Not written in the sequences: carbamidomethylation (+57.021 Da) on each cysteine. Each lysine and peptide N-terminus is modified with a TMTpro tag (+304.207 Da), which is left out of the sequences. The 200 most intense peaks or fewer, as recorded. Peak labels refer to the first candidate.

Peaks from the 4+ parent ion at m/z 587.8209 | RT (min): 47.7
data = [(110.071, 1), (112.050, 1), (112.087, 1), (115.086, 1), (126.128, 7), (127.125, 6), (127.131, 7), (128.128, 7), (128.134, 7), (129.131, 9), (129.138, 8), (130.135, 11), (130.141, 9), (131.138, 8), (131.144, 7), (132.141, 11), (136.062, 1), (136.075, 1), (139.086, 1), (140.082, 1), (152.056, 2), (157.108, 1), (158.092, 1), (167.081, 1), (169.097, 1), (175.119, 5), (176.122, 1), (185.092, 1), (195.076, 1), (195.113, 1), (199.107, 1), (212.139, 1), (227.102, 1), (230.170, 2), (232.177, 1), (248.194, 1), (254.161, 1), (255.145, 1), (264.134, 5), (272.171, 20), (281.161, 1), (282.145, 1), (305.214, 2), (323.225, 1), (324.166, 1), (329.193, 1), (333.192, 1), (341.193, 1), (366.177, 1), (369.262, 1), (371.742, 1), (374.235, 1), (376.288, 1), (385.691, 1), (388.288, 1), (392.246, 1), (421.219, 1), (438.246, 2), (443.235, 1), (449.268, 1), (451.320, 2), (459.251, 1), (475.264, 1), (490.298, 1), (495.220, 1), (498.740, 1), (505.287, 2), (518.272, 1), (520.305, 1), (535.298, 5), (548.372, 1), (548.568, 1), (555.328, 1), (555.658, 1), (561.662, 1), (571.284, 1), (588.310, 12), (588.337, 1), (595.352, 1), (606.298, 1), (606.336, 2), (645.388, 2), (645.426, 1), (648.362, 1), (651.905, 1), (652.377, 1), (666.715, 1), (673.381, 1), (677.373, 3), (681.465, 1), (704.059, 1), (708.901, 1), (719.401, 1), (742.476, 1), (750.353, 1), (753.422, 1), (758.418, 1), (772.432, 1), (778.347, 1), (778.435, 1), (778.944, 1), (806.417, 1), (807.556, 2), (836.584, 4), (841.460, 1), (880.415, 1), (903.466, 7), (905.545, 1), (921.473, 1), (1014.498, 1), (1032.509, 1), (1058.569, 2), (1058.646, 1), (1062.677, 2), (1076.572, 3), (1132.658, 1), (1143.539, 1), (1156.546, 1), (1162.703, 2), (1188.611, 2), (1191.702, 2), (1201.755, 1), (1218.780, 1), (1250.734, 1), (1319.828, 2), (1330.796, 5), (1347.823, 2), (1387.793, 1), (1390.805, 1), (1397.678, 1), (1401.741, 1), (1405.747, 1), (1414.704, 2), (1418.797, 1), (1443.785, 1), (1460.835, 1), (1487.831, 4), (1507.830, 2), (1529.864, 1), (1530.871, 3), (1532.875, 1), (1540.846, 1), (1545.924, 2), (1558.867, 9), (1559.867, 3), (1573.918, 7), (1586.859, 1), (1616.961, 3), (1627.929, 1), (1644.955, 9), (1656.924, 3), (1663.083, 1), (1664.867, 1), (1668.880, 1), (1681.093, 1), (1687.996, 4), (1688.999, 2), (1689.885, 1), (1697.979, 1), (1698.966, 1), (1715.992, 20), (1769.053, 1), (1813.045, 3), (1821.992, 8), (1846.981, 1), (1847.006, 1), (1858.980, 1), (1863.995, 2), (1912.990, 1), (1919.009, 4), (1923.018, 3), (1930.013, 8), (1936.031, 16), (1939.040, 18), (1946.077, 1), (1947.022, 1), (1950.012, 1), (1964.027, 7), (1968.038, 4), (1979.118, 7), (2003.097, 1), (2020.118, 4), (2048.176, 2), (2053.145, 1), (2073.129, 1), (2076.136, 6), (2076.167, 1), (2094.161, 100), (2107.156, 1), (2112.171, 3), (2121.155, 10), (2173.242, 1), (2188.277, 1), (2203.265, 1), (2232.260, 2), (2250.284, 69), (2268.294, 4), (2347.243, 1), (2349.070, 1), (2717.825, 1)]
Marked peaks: 175.119 [y1+] | 272.171 [y2+] | 836.584 [b2+] | 1062.677 [b4+] | 1218.780 [b5+] | 1347.823 [b6+] | 1573.918 [b8+] | 1644.955 [b9+] | 1715.992 [b10+] | 1813.045 [b11+] | 157.108 [y1-H2O+] | 158.092 [y1-NH3+] | 254.161 [y2-H2O+] | 255.145 [y2-NH3+] | 341.193 [y3-H3PO4+] | 438.246 [y4-H3PO4+] | 535.298 [y5-H3PO4+] | 606.336 [y6-H3PO4+] | 677.373 [y7-H3PO4+] | 806.417 [y8-H3PO4+] | 903.466 [y9-H3PO4+] | 1032.509 [y10-H3PO4+] | 1188.611 [y11-H3PO4+] | 1414.704 [y13-H3PO4+] | 1847.006 [y14-H3PO4+] | 1201.755 [b5-NH3+] | 1330.796 [b6-NH3+] | 778.944 [b8-NH3++] | 1627.929 [b9-NH3+] | 1697.979 [b10-H2O+] | 1698.966 [b10-NH3+] | 1979.118 [b13-H3PO4+] | 2076.167 [b14-H3PO4+] | 376.288 [a1+] | 1319.828 [a6+] | 1545.924 [a8+] | 1616.961 [a9+] | 1687.996 [a10+] | 112.087 [imm. R-NH3] | 305.214 [cleaved tag] | 126.128 [tag reporter] | 127.125 [tag reporter] | 127.131 [tag reporter] | 128.128 [tag reporter] | 128.134 [tag reporter] | 129.131 [tag reporter] | 129.138 [tag reporter] | 130.135 [tag reporter] | 130.141 [tag reporter] | 131.138 [tag reporter] | 131.144 [tag reporter] | 132.141 [tag reporter] | 176.122 [y1+ M+1] | 1688.999 [a10+ M+1]
Assignment: VKPEREPEAAPPS[+79.9663]PR
Posterior probability: 99%
Molecular formula: C88[13C]14H169N24[15N]4O32P | Monoisotopic mass: 2347.2546 Da | Precursor mass error: -0.1 ppm | Share of listed intensity explained: 37% | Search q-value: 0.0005 | Source protein: DNA excision repair protein ERCC-5 (Ercc5, P35689) | Neutral mass: 2347.254 Da | Residues the ladder does not order: V1-K2, P3-E4, P7-E8, P12-S13

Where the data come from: Organism: Mus musculus. Proteins were digested with trypsin. Measurements were performed with Orbitrap Fusion Lumos as the instrument.